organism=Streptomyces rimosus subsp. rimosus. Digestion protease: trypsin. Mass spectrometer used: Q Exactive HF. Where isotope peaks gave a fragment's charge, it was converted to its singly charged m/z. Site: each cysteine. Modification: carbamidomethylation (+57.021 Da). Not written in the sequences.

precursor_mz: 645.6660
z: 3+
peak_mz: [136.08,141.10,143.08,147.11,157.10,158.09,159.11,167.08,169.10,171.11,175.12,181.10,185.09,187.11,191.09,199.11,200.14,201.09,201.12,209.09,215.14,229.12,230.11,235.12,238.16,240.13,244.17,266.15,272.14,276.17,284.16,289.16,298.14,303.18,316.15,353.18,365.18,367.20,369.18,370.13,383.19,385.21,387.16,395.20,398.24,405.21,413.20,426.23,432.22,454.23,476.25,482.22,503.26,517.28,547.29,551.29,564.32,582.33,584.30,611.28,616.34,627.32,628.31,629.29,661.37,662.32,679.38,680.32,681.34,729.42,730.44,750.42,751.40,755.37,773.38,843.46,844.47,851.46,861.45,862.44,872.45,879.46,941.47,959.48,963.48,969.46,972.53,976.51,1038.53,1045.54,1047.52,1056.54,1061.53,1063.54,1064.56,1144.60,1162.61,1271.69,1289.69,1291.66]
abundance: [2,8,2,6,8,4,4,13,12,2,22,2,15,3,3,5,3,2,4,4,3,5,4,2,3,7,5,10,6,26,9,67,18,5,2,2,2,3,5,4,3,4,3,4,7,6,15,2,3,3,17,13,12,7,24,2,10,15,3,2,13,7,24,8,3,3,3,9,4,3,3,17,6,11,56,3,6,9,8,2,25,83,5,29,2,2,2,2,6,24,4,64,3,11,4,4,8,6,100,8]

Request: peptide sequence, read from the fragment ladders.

The uncharged mass of the precursor at m/z 645.6660 (3+) is 1933.976 Da.

y-ion series, C-terminus onward, starting at 19.018 (water plus a proton):
y1 175.12: +156.10 = R
y2 276.17: +101.05 = T
y3 405.21: +129.04 = E
y4 476.25: +71.04 = A
y5 547.29: +71.04 = A
y7 773.38: +226.09 = possibly E + P (order not shown)
y8 872.45: +99.07 = V
y9 959.48: +87.03 = S
y10 1056.54: +97.06 = P
Delta mass, final y ion to intact peptide (MH+): 878.44 = a gap, not read here

Start at 1.007 (a proton) and follow the b series from the N-terminus:
b2 200.14: +199.13 = possibly A + K (order not shown)
b4 398.24: +198.10 = possibly P + T (order not shown)
b6 582.33: +184.09 = possibly P + S (order not shown)
b7 679.38: +97.05 = P
b8 750.42: +71.04 = A
b9 879.46: +129.04 = E
b10 976.51: +97.05 = P
b11 1063.54: +87.03 = S
b12 1162.61: +99.07 = V
b13 1291.66: +129.05 = E

The complement of y 547.29 lies 97.04 from b 1291.66: P

Combined: <gap 199.13><gap 198.10><gap 184.09>PAEPSVEPAAETR. These steps give only the mass of each gap.

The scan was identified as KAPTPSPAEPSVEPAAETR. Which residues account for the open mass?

- KA: calculated 199.132, observed 199.13
- PT: calculated 198.100, observed 198.10
- PS: calculated 184.085, observed 184.09
Calculated mass 1933.975 Da; observed 1933.976 Da.

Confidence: 99%
Ion assignments: internal-AP-CO 141.10, internal-AA 143.08, internal-PS-CO 157.10, y1-NH3 158.09, internal-SV-CO 159.11, internal-PS-H2O 167.08, internal-AP 169.10, internal-PT-CO 171.11, y1 175.12, internal-PT-H2O 181.10, internal-PS 185.09, internal-SV 187.11, internal-PT 199.11, b2 200.14, internal-AE 201.09, internal-VE-CO 201.12, internal-VE 229.12, y4-NH3++ 230.11, internal-PAA 240.13, internal-PSV-H2O 266.15, y2 276.17, internal-PSV 284.16, internal-PAE 298.14, internal-SVE 316.15, internal-PSPA 353.18, b8-NH3++ 367.20, internal-EPAA 369.18, internal-PTPS 383.19, internal-PAEP 395.20, b4 398.24, y3 405.21, internal-EPSV 413.20, y4 476.25, internal-PSPAE 482.22, y5 547.29, internal-PTPSPA 551.29, b6-H2O 564.32, b6 582.33, b7-H2O 661.37, b7 679.38, b8 750.42, y7-H2O 755.37, y7 773.38, a9 851.46, b9-H2O 861.45, y8 872.45, b9 879.46, y9-H2O 941.47, y9 959.48, b10 976.51, y10-H2O 1038.53, b11-H2O 1045.54, y10 1056.54, b11 1063.54, b12-H2O 1144.60, b12 1162.61, b13 1291.66